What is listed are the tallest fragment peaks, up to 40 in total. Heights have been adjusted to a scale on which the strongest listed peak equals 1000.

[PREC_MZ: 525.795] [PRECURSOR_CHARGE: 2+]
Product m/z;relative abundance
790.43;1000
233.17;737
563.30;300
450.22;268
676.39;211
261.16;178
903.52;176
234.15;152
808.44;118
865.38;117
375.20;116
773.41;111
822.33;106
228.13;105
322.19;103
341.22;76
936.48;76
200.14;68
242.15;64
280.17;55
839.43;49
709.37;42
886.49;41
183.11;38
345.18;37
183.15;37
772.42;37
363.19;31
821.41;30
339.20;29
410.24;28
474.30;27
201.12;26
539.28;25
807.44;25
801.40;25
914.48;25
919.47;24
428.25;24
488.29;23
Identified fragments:
234.15 y2 +SK
363.19 y3 +E
450.22 y4 +S
563.30 y5 +L
676.39 y6 +L
790.43 y7 +N
903.52 y8 +L
261.16 b2 +FL
375.20 b3 +N
488.29 b4 +L
345.18 y3-H2O
772.42 y7-H2O
773.41 y7-NH3
886.49 y8-NH3
233.17 a2
183.11 internal LS-H2O
200.14 internal LN-CO
201.12 internal LS
228.13 internal LN
341.22 internal LNL
428.25 internal NLLS
Candidate: FLNLLSESK (confidence 99%)
PTMs: none; Molecular formula: C48H79N11O15; Share of listed intensity explained: 79%; Protein match: Nucleolar pre-ribosomal-associated protein 2 (URB2, P47108); Protein's organism: Saccharomyces cerevisiae; Neutral mass: 1049.575 Da; Order not fixed by the main ion series: S8-K9

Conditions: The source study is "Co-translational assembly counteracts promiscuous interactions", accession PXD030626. Sample from Saccharomyces cerevisiae. Experimental condition: material: affinity pull-down eluate. The digestion used trypsin. Instrument | Orbitrap Fusion Lumos. Note that fragments of known charge are reported as if singly charged.